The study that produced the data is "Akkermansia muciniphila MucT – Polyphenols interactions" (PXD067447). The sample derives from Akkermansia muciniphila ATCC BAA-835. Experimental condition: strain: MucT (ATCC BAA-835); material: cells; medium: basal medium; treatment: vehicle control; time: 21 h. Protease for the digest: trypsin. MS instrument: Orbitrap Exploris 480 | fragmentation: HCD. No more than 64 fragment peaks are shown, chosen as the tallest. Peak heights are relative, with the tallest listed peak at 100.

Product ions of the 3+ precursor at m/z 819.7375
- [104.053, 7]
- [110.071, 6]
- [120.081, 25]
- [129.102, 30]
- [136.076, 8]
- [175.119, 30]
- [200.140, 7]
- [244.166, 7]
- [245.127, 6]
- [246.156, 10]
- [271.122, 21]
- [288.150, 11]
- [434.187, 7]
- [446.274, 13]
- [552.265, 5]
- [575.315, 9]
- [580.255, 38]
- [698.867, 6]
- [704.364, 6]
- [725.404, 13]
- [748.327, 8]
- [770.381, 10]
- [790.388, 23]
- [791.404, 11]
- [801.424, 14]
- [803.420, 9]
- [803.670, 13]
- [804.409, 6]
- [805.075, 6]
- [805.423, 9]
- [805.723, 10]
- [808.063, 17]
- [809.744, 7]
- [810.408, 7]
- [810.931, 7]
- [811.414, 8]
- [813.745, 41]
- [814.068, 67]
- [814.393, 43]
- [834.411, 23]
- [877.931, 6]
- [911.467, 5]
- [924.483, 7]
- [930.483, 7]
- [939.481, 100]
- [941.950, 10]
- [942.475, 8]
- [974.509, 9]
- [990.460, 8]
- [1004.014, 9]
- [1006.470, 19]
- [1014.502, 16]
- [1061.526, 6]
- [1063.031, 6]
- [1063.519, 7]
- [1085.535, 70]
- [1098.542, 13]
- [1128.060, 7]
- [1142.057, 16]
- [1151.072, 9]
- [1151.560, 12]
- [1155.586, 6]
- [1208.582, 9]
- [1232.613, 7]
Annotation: 175.119 = y1 +R, 446.274 = y4 +LAS, 575.315 = y5 +E, 704.364 = y6 +E, 974.509 = y8 +NR, 834.411 = y15++, 939.481 = y17++ +PL, 1004.014 = y18++ +E, 1085.535 = y19++ +Y, 288.150 = b2 +MR, 580.255 = b4 +YE, 790.388 = b6 +PL, 1061.526 = b9 +PSS, 1208.582 = b10 +F, 941.950 = b16++, 1006.470 = b17++ +E, 1063.031 = b18++ +L, 1098.542 = b19++ +A, 1142.057 = b20++ +S, 245.127 = y2-NH3, 1014.502 = y9-NH3, 1232.613 = y11-NH3, 930.483 = y17-H2O++, 271.122 = b2-NH3, 434.187 = b3-NH3, 552.265 = a4, 813.745 = precursor-H2O+++, 814.068 = precursor-NH3+++, 104.053 = Imm-M, 120.081 = Imm-F, 136.076 = Imm-Y
Peptide matches:
- MRYEPLPSSFFAGNREELASR (confidence 0.99)
Calculated monoisotopic mass: 2456.1907 Da; Explained intensity: 65%; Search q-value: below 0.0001; Source protein: Xaa-Pro aminopeptidase (Amuc_1106, B2UR47); Location: 1-21; Measured neutral mass: 2456.191 Da; Order taken from the database: M1-R2, P5-L6, P7-S9, F11-G13, N14-R15